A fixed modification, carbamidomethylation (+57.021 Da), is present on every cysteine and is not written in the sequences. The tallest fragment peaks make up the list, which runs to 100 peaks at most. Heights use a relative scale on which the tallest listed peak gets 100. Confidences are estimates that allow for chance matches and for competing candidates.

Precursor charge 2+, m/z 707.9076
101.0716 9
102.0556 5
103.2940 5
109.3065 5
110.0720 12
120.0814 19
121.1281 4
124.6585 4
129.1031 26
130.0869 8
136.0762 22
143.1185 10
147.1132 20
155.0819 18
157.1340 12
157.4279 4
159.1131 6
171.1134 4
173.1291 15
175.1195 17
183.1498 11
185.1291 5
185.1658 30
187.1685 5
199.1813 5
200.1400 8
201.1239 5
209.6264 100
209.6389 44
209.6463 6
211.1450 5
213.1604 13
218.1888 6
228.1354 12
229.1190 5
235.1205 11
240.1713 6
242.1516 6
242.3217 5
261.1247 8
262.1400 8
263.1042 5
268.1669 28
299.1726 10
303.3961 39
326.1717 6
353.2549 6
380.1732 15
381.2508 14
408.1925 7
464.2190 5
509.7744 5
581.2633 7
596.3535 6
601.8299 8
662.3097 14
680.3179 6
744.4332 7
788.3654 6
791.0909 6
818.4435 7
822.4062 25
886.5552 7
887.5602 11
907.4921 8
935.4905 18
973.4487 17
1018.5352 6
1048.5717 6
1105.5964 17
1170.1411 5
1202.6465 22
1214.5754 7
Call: VLPGLLLQMSTDK - 99%
Formula: C63H111N15O19S; Precursor mass error: +7.4 ppm; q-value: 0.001; Species: Drosophila melanogaster; Measured neutral mass: 1413.801 Da; Peptide ends: one end was not made by the enzyme
Annotated peaks: 101.0716 imm. Q, 129.1031 y1-18, 130.0869 y1-17, 147.1132 y1, 185.1658 a2, 213.1604 b2, 262.1400 y2, 268.1669 int(LPG), 381.2508 int(LPGL), 581.2633 y5, 601.8299 y11(2+), 822.4062 y7, 935.4905 y8, 1048.5717 y9, 1105.5964 y10, 1202.6465 y11

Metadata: Material from Drosophila melanogaster was analysed. Proteolytic enzyme: trypsin. Fragmentation = HCD.